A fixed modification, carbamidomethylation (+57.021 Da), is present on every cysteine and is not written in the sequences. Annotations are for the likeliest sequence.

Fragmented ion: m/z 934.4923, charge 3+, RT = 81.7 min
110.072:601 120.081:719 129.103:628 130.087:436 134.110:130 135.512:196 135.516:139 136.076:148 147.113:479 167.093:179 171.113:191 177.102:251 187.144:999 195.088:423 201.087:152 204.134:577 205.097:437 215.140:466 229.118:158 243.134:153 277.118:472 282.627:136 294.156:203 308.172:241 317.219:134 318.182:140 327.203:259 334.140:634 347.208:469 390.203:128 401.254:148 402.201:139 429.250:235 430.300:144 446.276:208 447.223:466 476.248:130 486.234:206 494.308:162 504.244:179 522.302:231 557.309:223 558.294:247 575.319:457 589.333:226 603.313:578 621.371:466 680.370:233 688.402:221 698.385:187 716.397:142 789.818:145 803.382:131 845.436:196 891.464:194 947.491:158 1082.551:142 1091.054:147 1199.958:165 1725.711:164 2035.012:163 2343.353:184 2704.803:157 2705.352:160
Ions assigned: 147.113 (y1+), 204.134 (y2+), 317.219 (y3+), 430.300 (y4+), 688.402 (y7+), 1091.054 (y21++), 215.140 (b2+), 522.302 (b5+), 621.371 (b6+), 680.370 (b12++), 947.491 (b18++), 129.103 (y1-H2O+), 130.087 (y1-NH3+), 891.464 (y9-NH3+), 1082.551 (y21-NH3++), 187.144 (a2+), 494.308 (a5+), 294.156 (GHV internal), 308.172 (IGH internal), 110.072 (imm. H), 120.081 (imm. F), 136.076 (imm. Y)
Best match: TLIGHVPDQREIVSFGSGYGGNSLLGK
Match probability: 0.90
Modified residues: none | Theoretical neutral mass: 2800.4508 Da | Matched intensity: 44% | Cleavages seen: 10 of 26 | From protein: Phosphoenolpyruvate carboxykinase [GTP], mitochondrial (Pck2, Q8BH04) | Residues: 235-261 | Residues whose order the peaks leave open: T1-L2, I3-H5, P7-I12, V13-G18, Y19-G20, G21-S23

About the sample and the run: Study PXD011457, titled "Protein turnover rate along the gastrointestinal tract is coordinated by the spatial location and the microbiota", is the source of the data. The biological source of the sample is Mus musculus. Sample details: fraction: SAX fraction pH 3. Proteins were cut into peptides with trypsin. Peptide fragmentation: HCD.